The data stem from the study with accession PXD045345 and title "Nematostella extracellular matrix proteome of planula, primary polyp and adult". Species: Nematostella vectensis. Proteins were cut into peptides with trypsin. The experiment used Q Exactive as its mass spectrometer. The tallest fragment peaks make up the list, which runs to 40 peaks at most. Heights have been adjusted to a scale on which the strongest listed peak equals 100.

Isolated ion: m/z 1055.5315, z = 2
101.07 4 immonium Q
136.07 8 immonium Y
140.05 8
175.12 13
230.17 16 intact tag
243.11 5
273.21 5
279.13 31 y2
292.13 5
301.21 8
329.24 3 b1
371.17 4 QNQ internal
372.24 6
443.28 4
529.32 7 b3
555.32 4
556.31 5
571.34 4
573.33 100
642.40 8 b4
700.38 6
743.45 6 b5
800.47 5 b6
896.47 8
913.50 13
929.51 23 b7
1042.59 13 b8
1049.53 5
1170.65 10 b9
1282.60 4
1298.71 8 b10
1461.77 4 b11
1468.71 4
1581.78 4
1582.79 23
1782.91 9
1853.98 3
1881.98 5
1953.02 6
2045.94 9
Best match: (tmt)-VAEITGEIQQYQNQPY (very high)
Modifications: a TMT 6/10/11-plex tag on the N-terminus | Chemical formula: C91[13C]4H145N22[15N]O31 | Monoisotopic mass: 2109.0581 Da | Share of listed intensity explained: 36% | Cleavages seen: 11 of 15 | From protein: Uncharacterized protein (NEMVEDRAFT_v1g104769, A7S505) | Location: 276-291 | Protein's organism: Nematostella vectensis | Measured neutral mass: 2109.048 Da | Peptide ends: one end was not made by the enzyme